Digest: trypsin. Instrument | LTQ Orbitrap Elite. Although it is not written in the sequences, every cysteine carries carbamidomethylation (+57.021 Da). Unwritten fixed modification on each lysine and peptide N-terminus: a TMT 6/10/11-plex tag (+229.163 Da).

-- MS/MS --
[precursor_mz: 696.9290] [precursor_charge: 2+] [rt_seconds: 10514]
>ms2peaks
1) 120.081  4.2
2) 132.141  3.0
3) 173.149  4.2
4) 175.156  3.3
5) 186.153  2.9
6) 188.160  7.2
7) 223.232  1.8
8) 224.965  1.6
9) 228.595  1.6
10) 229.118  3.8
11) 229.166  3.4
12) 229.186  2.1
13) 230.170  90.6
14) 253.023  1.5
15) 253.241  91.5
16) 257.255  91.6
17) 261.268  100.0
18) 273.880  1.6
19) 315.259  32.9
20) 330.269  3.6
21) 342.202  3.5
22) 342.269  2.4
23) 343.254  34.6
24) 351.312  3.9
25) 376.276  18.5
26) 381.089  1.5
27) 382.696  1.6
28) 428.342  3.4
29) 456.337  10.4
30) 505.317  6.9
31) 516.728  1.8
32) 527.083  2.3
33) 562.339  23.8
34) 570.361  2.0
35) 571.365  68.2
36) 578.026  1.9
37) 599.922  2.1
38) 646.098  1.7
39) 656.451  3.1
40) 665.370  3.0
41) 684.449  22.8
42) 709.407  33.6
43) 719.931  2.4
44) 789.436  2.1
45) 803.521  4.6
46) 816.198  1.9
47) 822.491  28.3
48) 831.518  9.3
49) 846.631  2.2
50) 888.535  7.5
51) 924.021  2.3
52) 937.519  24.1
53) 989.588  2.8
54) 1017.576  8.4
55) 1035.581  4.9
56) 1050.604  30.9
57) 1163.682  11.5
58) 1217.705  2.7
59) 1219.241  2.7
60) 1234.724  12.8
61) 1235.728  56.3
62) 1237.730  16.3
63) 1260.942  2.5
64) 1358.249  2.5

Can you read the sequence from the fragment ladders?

The precursor m/z of 696.9290 at charge 2+ translates to a neutral mass of 1391.843 Da.

Beginning at water plus a proton (19.018), read the y ions from the C-terminus:
y1 376.276: +357.258 = K(+229.16)
y2 505.317: +129.041 = E
y3 562.339: +57.022 = G
y4 709.407: +147.068 = F
y5 822.491: +113.084 = L/I
y6 937.519: +115.028 = D
y7 1050.604: +113.085 = L/I
Final y -> MH+: 342.25 = L/I with the terminal +229.16

b series read N-terminus first; origin at a proton (1.007):
b1 343.254: +342.247 = L/I with the terminal +229.16
b2 456.337: +113.083 = L/I
b3 571.365: +115.028 = D
b4 684.449: +113.084 = L/I
b5 831.518: +147.069 = F
b6 888.535: +57.017 = G
b7 1017.576: +129.041 = E
Delta mass, final b ion to full peptide (MH+ minus water): 357.26 = K(+229.16)

matched_peptide = IIDLFGEK; calculated_mass = 1391.843 Da. Caveat: nothing in these steps tells L from I.

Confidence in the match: near certain
What each peak is:
- 230.170: whole tag
- 571.365: b3
- 343.254: b1
- 709.407: y4
- 315.259: a1
- 1050.604: y7
- 822.491: y5
- 937.519: y6
- 562.339: y3
- 684.449: b4
- 376.276: y1
- 456.337: b2
- 831.518: b5
- 1017.576: b7
- 888.535: b6
- 505.317: y2
- 803.521: a5
- 120.081: imm(F)
- 342.202: internal IDL
- 428.342: a2
- 656.451: a4
- 989.588: a7